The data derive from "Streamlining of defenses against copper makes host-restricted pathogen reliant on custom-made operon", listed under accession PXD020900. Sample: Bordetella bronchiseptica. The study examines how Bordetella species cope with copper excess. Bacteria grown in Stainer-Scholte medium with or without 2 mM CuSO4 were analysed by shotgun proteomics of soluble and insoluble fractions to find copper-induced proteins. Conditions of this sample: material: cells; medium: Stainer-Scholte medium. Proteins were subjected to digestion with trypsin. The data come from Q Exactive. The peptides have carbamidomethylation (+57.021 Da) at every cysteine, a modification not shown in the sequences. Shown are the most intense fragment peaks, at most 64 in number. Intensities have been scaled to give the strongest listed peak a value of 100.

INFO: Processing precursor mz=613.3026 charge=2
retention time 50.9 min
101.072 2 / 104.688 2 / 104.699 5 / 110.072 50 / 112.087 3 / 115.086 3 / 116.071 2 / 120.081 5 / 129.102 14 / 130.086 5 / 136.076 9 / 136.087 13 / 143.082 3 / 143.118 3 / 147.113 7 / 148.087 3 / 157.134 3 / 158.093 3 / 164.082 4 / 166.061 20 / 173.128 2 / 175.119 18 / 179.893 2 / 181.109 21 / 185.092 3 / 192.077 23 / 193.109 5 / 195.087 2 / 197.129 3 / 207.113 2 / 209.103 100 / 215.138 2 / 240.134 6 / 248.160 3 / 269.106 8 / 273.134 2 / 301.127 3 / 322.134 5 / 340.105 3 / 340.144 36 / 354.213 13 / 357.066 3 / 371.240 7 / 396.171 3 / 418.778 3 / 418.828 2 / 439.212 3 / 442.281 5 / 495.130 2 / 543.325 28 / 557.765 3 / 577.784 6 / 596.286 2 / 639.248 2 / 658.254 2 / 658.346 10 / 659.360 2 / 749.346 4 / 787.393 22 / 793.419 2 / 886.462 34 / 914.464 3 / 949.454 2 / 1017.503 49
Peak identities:
| m/z | ion |
|---|---|
| 175.12 | y1 +R |
| 371.24 | y3 +PV |
| 442.28 | y4 +A |
| 543.33 | y5 +T |
| 658.35 | y6 +D |
| 787.39 | y7 +E |
| 886.46 | y8 +V |
| 1017.50 | y9 +M |
| 577.78 | y10²⁺ +H |
| 209.10 | b2 +AH |
| 340.14 | b3 +M |
| 439.21 | b4 +V |
| 158.09 | y1-NH3 |
| 354.21 | y3-NH3 |
| 322.13 | b3-H2O |
| 181.11 | a2 |
| 197.13 | int. PV |
| 269.11 | int. HM |
| 110.07 | imm H |
| 112.09 | imm R-NH3 |
Peptide call: AHMVEDTAPVR, very strong, 99%
Molecular formula: C51H84N16O17S
Bonds covered: 9 of 10
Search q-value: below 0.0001
Protein: PF04214 family protein (L490_4296, A0ABR4RI35)
Residues: 57-67
Organism: Bordetella bronchiseptica
Stretches of unproven order: P9-V10